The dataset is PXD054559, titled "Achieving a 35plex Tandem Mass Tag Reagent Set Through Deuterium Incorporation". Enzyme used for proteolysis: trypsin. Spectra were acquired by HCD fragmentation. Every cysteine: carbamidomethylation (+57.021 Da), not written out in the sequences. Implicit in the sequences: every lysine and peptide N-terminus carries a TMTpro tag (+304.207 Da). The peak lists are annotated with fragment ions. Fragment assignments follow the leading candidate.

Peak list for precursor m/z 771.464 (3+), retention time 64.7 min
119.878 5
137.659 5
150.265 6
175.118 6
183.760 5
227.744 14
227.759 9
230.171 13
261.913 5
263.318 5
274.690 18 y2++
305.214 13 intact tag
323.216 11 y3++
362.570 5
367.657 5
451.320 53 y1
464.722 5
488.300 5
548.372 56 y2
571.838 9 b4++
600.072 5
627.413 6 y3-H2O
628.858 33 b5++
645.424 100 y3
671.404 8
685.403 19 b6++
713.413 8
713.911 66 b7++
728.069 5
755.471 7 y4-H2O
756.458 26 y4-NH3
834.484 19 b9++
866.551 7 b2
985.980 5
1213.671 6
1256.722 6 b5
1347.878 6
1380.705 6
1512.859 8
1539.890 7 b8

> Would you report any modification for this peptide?
No, none to report.

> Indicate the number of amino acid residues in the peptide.
Length: 12 residues.

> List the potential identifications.
EKFENLGIQPPK
Chance of being right: 99%
Also possible: n/a

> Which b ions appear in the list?
b2, b4, b5, b6, b7, b8 and b9.

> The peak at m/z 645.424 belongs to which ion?
Ion y3 is the peak at m/z 645.424: the last 3 residues (PPK), charge 1+.